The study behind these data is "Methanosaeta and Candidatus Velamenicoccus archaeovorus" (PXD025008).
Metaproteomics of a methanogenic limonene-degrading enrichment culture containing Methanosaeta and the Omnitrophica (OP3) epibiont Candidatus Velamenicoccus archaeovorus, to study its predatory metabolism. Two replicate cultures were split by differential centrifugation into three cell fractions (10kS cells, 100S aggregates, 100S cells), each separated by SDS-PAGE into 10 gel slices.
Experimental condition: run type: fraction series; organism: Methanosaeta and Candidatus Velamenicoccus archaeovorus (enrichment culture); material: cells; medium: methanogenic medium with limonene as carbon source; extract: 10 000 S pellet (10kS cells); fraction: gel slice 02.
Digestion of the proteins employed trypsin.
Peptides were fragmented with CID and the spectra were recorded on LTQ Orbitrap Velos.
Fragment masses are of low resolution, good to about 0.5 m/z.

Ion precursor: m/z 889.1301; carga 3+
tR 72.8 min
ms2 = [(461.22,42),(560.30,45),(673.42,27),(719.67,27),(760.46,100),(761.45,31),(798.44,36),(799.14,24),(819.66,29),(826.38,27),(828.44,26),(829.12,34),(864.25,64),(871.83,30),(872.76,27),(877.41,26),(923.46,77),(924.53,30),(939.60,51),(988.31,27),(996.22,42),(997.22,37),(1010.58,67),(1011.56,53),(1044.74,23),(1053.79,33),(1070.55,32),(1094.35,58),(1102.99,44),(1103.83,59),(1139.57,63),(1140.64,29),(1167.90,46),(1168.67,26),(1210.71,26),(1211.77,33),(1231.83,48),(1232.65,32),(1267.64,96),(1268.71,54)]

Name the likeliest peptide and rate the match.
LKDINELLMGTGIGAESYSLVEQGK
How sure: almost certain

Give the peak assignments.
y4 461.22
y5 560.30
y6 673.42
y14++ or b14-H2O++ 719.67
y7 760.46
y7 13C 761.45
y16++ 798.44
b16-H2O++ 819.66
b7 826.38
b16++ 828.44
y17++ 864.25
b17++ 871.83
y8 923.46
y8 13C 924.53
b8 939.60
b19-H2O++ or b19-NH3++ 988.31
y9 1010.58
y9 13C 1011.56
b20-H2O++ 1044.74
b20++ 1053.79
b9 1070.55
b21++ 1102.99
y10 1139.57
y10 13C 1140.64
b22++ 1167.90
b11-H2O or y11 1210.71
b23++ 1231.83
y12 1267.64
y12 13C 1268.71

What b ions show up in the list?
b7, b8, b9, b16, b17, b20, b21, b22 and b23.